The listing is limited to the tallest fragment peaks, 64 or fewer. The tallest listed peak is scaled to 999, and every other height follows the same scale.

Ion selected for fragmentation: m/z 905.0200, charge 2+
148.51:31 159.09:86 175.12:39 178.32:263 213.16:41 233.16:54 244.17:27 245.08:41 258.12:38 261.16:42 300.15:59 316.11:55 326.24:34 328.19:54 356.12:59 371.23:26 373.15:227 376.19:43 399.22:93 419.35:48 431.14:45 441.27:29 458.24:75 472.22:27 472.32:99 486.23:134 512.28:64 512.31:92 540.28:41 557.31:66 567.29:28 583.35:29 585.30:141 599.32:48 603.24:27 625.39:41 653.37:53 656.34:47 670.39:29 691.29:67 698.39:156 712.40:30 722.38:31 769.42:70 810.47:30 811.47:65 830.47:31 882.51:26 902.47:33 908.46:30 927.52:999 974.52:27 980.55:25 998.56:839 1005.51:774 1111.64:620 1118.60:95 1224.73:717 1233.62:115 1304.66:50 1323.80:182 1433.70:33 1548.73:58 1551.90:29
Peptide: WADLVLIAPATADLIAR - more likely than not or WADLVLIAPATADLLAR - less likely
The I/L forms fit the peaks equally well.
Measured neutral mass: 1808.025 Da
Ions assigned for the first candidate:
148.51 31 ?
159.09 86 imm(W)
175.12 39 y1
178.32 263 ?
213.16 41 internal LV
233.16 54 ?
244.17 27 ?
245.08 41 ?
258.12 38 b2
261.16 42 ?
300.15 59 internal ADL
316.11 55 ?
326.24 34 internal LVL
328.19 54 internal DLV
356.12 59 ?
371.23 26 ?
373.15 227 b3
376.19 43 ?
399.22 93 internal ADLV
419.35 48 ?
431.14 45 ?
441.27 29 internal DLVL
458.24 75 a4
472.22 27 ?
472.32 99 y4
486.23 134 b4
512.28 64 ?
512.31 92 ?
540.28 41 ?
557.31 66 a5
567.29 28 b5-H2O
583.35 29 ?
585.30 141 b5
599.32 48 ?
603.24 27 ?
625.39 41 ?
653.37 53 ?
656.34 47 ?
670.39 29 a6
691.29 67 ?
698.39 156 b6
712.40 30 ?
722.38 31 ?
769.42 70 ?
810.47 30 ?
811.47 65 b7
830.47 31 y8
882.51 26 b8
902.47 33 ?
908.46 30 ?
927.52 999 y9
974.52 27 ?
980.55 25 y10-H2O
998.56 839 y10
1005.51 774 ?
1111.64 620 y11
1118.60 95 ?
1224.73 717 y12
1233.62 115 ?
1304.66 50 ?
1323.80 182 y13
1433.70 33 ?
1548.73 58 ?
1551.90 29 y15
Probable second peptide in the scan: LFDEADIPWSELAFR, charge 2, m/z 904.95; its peaks: b2 at 261.16, b3 at 376.19, b6 at 691.29, y6 at 722.38, y7 at 908.46, y8 at 1005.51, y9 at 1118.60, y10 at 1233.62, y11 at 1304.66, y12 at 1433.70, y13 at 1548.73

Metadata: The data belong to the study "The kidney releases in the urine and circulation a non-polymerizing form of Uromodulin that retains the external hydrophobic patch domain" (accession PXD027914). Sample details: organism: Homo sapiens; method: Orbitrap Fusion Lumos, trypsin digest, EThcD. Cleavage enzyme: trypsin. Fragment ions were generated by HCD.